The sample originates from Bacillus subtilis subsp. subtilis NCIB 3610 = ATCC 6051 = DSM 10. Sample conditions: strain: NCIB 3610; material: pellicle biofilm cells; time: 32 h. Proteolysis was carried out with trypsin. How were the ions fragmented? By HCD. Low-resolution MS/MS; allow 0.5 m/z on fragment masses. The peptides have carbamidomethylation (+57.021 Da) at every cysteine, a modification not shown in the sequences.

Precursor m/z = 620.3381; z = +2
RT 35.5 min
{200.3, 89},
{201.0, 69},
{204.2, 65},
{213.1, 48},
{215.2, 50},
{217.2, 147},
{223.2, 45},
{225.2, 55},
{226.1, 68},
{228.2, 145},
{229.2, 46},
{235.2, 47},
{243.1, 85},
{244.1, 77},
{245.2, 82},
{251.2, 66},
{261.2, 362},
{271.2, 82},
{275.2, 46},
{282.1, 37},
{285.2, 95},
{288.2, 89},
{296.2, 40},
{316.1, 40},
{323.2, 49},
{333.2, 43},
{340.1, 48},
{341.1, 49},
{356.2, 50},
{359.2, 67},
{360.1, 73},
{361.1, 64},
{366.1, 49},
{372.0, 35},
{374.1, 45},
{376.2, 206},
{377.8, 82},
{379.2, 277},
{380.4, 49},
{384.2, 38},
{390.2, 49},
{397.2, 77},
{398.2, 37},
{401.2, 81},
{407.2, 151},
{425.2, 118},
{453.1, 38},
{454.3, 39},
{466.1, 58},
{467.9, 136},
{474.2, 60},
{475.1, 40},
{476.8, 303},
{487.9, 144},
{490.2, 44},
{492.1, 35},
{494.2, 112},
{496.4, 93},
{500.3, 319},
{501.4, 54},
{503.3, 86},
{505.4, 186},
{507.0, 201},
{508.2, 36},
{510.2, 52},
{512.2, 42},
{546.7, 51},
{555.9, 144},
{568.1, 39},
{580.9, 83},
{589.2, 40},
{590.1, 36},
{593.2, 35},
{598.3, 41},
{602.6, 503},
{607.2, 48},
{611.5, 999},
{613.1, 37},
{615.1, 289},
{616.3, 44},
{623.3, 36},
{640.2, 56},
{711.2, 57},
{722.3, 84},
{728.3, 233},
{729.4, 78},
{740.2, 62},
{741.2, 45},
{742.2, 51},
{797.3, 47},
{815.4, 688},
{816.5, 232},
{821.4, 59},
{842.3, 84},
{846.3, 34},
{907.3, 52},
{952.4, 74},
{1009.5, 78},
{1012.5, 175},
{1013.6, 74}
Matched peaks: 401.2 -> y3; 500.3 -> y4; 615.1 -> y5; 728.3 -> y6; 815.4 -> y7; 1009.5 -> y9; 505.4 -> y9²⁺; 555.9 -> y10²⁺; 425.2 -> b4; 512.2 -> b5; 740.2 -> b7; 213.1 -> b2-H2O; 407.2 -> b4-H2O; 494.2 -> b5-H2O; 607.2 -> b6-H2O; 722.3 -> b7-H2O; 821.4 -> b8-H2O; 397.2 -> a4; 288.2 -> y2 or b3; 467.9 -> y8-H2O²⁺ or b9-H2O²⁺; 476.8 -> y8²⁺ or b9²⁺; 611.5 -> precursor-H2O²⁺; 501.4 -> y4 iso1; 616.3 -> y5 iso1; 729.4 -> y6 iso1; 816.5 -> y7 iso1
Candidate: ETGHSIDVLLR, 99%
Modified residues: none; Chemical formula: C53H90N16O18; Cleavages seen: 7 of 10; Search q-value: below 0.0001; Taxon: Bacillus subtilis; Measured neutral mass: 1238.662 Da; Order not fixed by the main ion series: G3-H4, L9-R11